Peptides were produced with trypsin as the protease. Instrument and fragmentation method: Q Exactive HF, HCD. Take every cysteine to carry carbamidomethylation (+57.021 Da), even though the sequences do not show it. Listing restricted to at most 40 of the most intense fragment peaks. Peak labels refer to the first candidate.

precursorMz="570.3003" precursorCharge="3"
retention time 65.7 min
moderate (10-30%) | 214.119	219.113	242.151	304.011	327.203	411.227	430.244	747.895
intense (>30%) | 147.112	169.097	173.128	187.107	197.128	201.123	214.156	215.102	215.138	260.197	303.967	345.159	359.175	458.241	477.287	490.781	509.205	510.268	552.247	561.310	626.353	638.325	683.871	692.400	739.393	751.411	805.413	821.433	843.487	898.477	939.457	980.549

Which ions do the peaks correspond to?
147.11,y1+
187.11,a2+
215.10,b2+
260.20,y2+
490.78,y8++
626.35,y11++
683.87,y12++
739.39,y13-NH3++
747.90,y13++
805.41,y14++
843.49,y7+
980.55,y8+

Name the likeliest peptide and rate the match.
VDQDSALHNDLQILK
How sure: 99%
Likely co-fragmented peptide: QLFLQTYAR (2+, m/z 570.31): b2+ 242.15, y4+ 510.27, y5+ 638.33, y6+ 751.41, y7+ 898.48